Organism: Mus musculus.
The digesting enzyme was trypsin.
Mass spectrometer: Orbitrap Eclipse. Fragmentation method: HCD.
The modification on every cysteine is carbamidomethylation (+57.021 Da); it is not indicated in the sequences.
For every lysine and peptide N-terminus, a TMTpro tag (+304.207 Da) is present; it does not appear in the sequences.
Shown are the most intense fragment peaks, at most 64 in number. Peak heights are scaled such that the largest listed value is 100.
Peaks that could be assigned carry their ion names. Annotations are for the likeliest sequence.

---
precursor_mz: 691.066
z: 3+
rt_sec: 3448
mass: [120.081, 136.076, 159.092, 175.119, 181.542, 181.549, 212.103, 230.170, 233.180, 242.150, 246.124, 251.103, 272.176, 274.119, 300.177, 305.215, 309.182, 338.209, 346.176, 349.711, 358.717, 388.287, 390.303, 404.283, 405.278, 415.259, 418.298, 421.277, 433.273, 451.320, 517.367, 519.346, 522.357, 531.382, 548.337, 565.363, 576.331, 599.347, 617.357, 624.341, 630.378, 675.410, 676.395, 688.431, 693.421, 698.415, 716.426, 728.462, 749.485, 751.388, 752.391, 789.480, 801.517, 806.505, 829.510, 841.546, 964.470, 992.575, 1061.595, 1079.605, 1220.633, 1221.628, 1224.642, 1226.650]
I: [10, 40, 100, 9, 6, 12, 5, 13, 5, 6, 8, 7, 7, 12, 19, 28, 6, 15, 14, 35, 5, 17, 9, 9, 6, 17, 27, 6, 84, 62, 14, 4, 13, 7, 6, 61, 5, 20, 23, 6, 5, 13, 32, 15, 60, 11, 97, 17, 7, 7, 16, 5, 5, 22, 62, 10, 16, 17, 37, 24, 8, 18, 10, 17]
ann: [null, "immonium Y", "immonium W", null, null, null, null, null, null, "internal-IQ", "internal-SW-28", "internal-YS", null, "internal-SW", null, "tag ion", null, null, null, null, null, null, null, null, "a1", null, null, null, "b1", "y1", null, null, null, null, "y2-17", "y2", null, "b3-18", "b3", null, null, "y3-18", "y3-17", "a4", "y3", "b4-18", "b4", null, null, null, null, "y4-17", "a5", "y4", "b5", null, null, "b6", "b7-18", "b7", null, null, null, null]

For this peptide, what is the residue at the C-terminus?
The residue is lysine (K).

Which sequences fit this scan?
QPSVIYSWIQNK
ID confidence: 99%

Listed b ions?
b1, b3, b4, b5, b6 and b7.